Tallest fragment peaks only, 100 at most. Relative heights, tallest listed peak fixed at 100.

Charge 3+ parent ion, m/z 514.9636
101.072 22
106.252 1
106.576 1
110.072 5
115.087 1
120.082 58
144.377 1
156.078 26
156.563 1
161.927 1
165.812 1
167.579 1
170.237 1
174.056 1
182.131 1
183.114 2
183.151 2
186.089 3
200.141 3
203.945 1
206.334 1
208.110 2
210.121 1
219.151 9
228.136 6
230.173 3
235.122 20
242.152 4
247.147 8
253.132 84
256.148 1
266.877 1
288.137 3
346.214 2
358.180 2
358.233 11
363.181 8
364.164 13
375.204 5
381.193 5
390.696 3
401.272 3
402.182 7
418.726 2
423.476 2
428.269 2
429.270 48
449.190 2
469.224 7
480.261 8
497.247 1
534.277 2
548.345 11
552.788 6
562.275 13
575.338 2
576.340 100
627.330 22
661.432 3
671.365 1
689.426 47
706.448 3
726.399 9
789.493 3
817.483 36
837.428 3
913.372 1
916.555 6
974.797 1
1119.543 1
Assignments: 156.078 is y1 | 253.132 is y2 | 381.193 is y3 | 480.261 is y4 | 627.330 is y5 | 726.399 is y6 | 358.233 is b1 | 429.270 is b2 | 576.340 is b3 | 689.426 is b4 | 817.483 is b5 | 916.555 is b6 | 235.122 is y2-H2O | 363.181 is y3-H2O | 364.164 is y3-NH3 | 837.428 is y7-NH3 | 401.272 is a2 | 548.345 is a3 | 661.432 is a4 | 789.493 is a5 | 200.141 is QV-CO internal | 219.151 is VF-CO internal | 228.136 is QV internal | 242.152 is LQ internal | 247.147 is VF internal | 346.214 is VFV internal | 375.204 is QVF internal | 101.072 is immonium Q | 110.072 is immonium H | 120.082 is immonium F | 230.173 is whole tag
Shortlist:
1. (tmt)-QAFLQVFVQPH 0.90
Mass error: +8.6 ppm; Intensity explained: 87%; Bond coverage: 10 of 10; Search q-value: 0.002; Order not shown by the fragments: none

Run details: This one is from Mus musculus. Conditions of this sample: material: brain myelin; mixed conditions: wild type and FA2H knockout at 6, 13 and 17 months. For digestion, trypsin was used. The instrument was LTQ Orbitrap Velos. Peaks come from MaxQuant's processed lists, in which most multiply charged fragments are given as 1+.